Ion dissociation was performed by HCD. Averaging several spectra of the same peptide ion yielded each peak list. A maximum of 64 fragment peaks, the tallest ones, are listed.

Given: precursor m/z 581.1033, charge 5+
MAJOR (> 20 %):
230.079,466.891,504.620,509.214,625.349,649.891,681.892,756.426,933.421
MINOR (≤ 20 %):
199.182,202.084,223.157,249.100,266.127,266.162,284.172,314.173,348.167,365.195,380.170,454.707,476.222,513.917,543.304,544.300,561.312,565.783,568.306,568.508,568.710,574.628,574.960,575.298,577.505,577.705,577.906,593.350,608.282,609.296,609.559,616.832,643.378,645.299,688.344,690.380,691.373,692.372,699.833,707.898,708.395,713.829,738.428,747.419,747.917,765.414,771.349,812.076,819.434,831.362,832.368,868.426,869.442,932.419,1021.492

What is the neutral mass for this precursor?
2900.480 Da, the result of (m/z minus 1.00728) times 5.

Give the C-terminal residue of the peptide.
Lysine, K.

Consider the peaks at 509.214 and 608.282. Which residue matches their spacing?
The observed gap, 99.068, agrees with the residue mass of valine (V), 99.068.

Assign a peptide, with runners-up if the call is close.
{"HGGQEVYHIHMHLLGGRPLGPM[Oxidation]LAHK": "99%"}

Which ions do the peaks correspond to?
284.172 y2, 625.349 y12++, 681.892 y13++, 738.428 y14++, 765.414 y20+++, 380.170 b4, 509.214 b5, 608.282 b6, 771.349 b7, 454.707 b8++, 1021.492 b9, 645.299 b11++, 713.829 b12++, 476.222 b12+++, 513.917 b13+++, 812.076 b22+++, 266.162 y2-H2O, 593.350 y12-CH4SO++, 616.832 y12-NH3++, 649.891 y13-CH4SO++, 568.306 p-CH4SO^5, 577.505 p-H2O^5, 577.705 p-NH3^5, 568.508 p-CH4SO^5 isotope, 568.710 p-CH4SO^5 2nd isotope, 577.906 p-NH3^5 isotope, 609.296 b6 isotope

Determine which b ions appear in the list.
b4, b5, b6, b7, b8, b9, b11, b12, b13 and b22.